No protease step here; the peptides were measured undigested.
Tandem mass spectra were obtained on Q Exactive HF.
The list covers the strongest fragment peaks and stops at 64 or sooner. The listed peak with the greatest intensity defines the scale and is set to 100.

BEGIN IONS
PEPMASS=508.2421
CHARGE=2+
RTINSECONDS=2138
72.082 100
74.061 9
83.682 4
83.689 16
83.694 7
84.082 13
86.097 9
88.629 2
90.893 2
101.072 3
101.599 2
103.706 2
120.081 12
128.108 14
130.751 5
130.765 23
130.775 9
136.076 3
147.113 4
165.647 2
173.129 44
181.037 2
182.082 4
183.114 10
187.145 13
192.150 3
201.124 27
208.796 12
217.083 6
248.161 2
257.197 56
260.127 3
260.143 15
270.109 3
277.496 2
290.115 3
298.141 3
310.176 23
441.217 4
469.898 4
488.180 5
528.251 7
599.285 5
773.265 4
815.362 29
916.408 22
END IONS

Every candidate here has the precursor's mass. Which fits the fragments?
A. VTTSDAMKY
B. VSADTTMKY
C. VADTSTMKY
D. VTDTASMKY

Candidate D: VTDTASMKY. A count of matched b and y ions gives 6 for A, 4 for B, 4 for C and 8 for D.

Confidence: high
Peak labels: 72.082: immonium V, 74.061: immonium T, 84.082: immonium K-NH3, 136.076: immonium Y, 173.129: a2, 182.082: y1, 183.114: b2-H2O, 201.124: b2, 217.083: int. TD, 260.127: int. TAS, 260.143: int. MK, 290.115: int. ASM, 298.141: b3-H2O, 310.176: y2, 441.217: y3, 528.251: y4, 599.285: y5, 815.362: y7, 916.408: y8